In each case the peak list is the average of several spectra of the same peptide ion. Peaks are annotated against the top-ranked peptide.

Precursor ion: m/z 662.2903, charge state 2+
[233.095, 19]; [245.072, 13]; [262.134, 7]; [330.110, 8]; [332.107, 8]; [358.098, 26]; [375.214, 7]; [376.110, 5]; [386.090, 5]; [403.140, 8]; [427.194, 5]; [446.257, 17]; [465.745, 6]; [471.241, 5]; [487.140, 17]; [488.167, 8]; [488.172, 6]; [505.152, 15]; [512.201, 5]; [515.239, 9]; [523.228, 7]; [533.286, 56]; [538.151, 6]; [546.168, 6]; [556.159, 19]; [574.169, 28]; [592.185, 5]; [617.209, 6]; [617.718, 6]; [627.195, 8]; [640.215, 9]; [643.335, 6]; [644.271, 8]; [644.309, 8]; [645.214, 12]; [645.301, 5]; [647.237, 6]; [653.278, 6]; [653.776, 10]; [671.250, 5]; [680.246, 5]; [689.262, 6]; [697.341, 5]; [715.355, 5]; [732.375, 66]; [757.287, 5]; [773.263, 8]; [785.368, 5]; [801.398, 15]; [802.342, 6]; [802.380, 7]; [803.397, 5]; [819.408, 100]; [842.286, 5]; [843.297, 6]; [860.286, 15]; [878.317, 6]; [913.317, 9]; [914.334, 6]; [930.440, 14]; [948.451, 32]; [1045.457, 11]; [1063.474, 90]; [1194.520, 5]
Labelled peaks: 262.134 -> y2 | 375.214 -> y3 | 446.257 -> y4 | 533.286 -> y5 | 732.375 -> y7 | 819.408 -> y8 | 948.451 -> y9 | 1063.474 -> y10 | 1194.520 -> y11 | 376.110 -> b3 | 505.152 -> b4 | 592.185 -> b5 | 878.317 -> b8 | 643.335 -> y6-H2O | 644.309 -> y6-NH3 | 715.355 -> y7-NH3 | 801.398 -> y8-H2O | 802.380 -> y8-NH3 | 930.440 -> y9-H2O | 1045.457 -> y10-H2O | 523.228 -> y10-H2O 2+ | 358.098 -> b3-H2O | 487.140 -> b4-H2O | 574.169 -> b5-H2O | 645.214 -> b6-H2O | 773.263 -> b7-H2O | 860.286 -> b8-H2O | 233.095 -> a2 | 653.278 -> p-H2O 2+ | 653.776 -> p-NH3 2+ | 245.072 -> int. DE | 332.107 -> int. DES | 403.140 -> int. DESA | 645.301 -> y6-NH3 13C | 803.397 -> y8-NH3 13C
Assignment: EMDESAQSAIDK
Confidence: 99%
Not ruled out: none
Backbone bonds with an ion: 9 of 11
Order not fixed by the main ion series: A6-Q7, D11-K12

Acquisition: This one is from Zea mays. How were the ions fragmented? By CID.